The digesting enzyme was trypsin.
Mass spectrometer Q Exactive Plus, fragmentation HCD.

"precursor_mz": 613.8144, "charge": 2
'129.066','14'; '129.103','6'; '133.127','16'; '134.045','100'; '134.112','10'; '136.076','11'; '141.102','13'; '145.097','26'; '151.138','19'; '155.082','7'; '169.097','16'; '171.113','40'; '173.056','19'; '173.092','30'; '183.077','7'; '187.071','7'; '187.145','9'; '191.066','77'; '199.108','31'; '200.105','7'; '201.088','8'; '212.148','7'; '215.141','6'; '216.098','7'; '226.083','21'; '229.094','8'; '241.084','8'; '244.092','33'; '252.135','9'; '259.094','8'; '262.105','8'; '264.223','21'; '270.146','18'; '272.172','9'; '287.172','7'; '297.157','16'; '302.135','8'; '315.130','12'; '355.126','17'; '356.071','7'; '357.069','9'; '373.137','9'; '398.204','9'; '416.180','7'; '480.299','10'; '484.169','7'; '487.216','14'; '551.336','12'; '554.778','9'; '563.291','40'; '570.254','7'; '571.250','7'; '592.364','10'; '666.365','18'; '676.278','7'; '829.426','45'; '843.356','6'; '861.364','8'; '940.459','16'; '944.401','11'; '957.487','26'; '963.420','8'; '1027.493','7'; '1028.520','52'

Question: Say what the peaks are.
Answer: y1-H2O (133.13) | y1-NH3 (134.11) | imm. Y (136.08) | y1 (151.14) | a2 (171.11) | b2 (199.11) | b3-H2O (252.14) | y2 (264.22) | b3 (270.15) | internal-PAQ (297.16) | b4 (398.20) | y4 (480.30) | y5 (551.34) | y10-NH3^2+ (554.78) | y10^2+ (563.29) | y6 (666.37) | y7 (829.43) | y8-NH3 (940.46) | y8 (957.49) | y9 (1028.52)

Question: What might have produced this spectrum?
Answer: TPAQYDASELK(+4)
Probability: 99%

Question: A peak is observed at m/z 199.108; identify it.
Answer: The signal at m/z 199.108 corresponds to b2, namely the first 2 residues (TP), charge 1+.

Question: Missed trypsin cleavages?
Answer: No.

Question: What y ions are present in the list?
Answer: y1, y2, y4, y5, y6, y7, y8, y9 and y10.